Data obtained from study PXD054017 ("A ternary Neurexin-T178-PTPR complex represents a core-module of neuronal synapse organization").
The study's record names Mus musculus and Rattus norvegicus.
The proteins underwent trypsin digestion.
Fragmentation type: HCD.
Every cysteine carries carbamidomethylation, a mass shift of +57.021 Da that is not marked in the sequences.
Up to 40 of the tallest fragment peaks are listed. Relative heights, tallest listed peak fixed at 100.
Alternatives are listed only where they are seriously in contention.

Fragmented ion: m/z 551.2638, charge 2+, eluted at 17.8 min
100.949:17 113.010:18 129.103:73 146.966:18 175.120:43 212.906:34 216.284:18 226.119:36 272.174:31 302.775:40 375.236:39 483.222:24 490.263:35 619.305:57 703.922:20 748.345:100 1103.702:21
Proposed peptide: [Gln->pyro-Glu]-QNKEEDVTR
Reliability: firm, 99%
Mods: cyclisation to pyroglutamate on the N-terminus
Molecular formula: C44H72N14O19
Monoisotopic mass: 1100.5098 Da
Precursor error: +2.9 ppm
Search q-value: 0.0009
Residues the ladder does not order: Q1-K3, V7-T8
Labelled peaks: {"y1+": 175.12, "y3+": 375.24, "y4+": 490.26, "y5+": 619.31, "y6+": 748.35, "b4+": 483.22}